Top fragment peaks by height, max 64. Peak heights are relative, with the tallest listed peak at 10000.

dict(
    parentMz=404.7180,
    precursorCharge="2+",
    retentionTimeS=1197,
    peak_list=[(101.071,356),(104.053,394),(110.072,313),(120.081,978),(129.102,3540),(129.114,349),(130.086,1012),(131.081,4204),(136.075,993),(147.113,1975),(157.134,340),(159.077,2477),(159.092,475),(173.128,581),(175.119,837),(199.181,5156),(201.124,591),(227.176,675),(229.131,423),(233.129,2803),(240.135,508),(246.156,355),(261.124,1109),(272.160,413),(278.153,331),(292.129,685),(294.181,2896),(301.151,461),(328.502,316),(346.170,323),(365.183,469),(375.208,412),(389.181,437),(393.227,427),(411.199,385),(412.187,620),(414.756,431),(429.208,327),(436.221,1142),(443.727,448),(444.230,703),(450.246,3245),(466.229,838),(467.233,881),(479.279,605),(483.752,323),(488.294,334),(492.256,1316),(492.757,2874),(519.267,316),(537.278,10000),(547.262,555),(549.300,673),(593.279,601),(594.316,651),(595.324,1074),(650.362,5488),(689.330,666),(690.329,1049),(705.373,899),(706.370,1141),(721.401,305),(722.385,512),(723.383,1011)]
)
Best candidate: SALSGFAR (confidence 0.90)
Bonds covered: 7 of 7 | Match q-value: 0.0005
Labelled peaks:
175.119 y1
246.156 y2
393.227 y3
450.246 y4
537.278 y5
650.362 y6
721.401 y7
159.077 b2
272.160 b3
229.131 y2-NH3
519.267 y5-H2O
131.081 a2
292.129 SGF internal
120.081 imm. F
129.114 imm. R

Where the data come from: The sample material stems from Akkermansia muciniphila ATCC BAA-835. Conditions of this sample: strain: MucT (ATCC BAA-835); material: cells; medium: basal medium; treatment: vehicle control; time: 21 h. Peptides were produced with trypsin as the protease. MS/MS on Orbitrap Exploris 480, fragmentation by HCD.